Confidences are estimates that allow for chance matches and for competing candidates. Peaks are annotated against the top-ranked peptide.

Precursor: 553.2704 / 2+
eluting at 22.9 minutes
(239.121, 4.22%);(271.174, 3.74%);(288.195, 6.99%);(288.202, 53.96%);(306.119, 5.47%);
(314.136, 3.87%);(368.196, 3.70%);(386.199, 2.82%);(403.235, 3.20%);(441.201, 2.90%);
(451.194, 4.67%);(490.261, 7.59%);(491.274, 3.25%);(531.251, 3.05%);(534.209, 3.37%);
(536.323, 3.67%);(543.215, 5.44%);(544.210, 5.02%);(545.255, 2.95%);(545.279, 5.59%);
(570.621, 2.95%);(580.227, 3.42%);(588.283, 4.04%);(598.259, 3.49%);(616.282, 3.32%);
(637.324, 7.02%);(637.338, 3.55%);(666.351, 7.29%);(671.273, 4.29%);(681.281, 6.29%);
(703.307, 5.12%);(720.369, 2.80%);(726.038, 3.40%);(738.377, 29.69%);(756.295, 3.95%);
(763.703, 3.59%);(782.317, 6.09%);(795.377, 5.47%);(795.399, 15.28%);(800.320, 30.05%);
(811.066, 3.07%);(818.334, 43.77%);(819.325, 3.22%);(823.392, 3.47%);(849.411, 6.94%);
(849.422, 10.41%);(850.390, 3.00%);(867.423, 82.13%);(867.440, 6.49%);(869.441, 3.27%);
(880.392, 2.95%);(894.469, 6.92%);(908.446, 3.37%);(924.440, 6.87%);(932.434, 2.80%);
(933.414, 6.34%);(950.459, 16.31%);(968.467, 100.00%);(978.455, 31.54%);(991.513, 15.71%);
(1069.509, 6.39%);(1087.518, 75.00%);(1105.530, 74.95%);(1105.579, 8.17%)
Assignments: 288.20 = y2+ +IR | 403.24 = y3+ +D | 490.26 = y4+ +S | 637.32 = y5+ +F | 738.38 = y6+ +T | 867.42 = y7+ +E | 968.47 = y8+ +T | 616.28 = b5+ | 703.31 = b6+ +S | 818.33 = b7+ +D | 271.17 = y2-NH3+ | 386.20 = y3-NH3+ | 720.37 = y6-H2O+ | 849.41 = y7-H2O+ | 850.39 = y7-NH3+ | 950.46 = y8-H2O+ | 451.19 = b4-H2O+ | 598.26 = b5-H2O+ | 800.32 = b7-H2O+ | 1105.53 = parent+
Sequence: HTETFSDIR [very high]
Precursor error: +5.7 ppm
Explained intensity: 60%
Bonds covered: 7 of 8
Taxon: Chryseobacterium nematophagum
Residues whose order the peaks leave open: I8-R9

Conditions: Species sampled: Chryseobacterium nematophagum. Conditions of this sample: material: culture supernatant (secreted proteins); time: overnight culture; extract: TCA precipitation. Proteolysis: trypsin. MS instrument: timsTOF HT.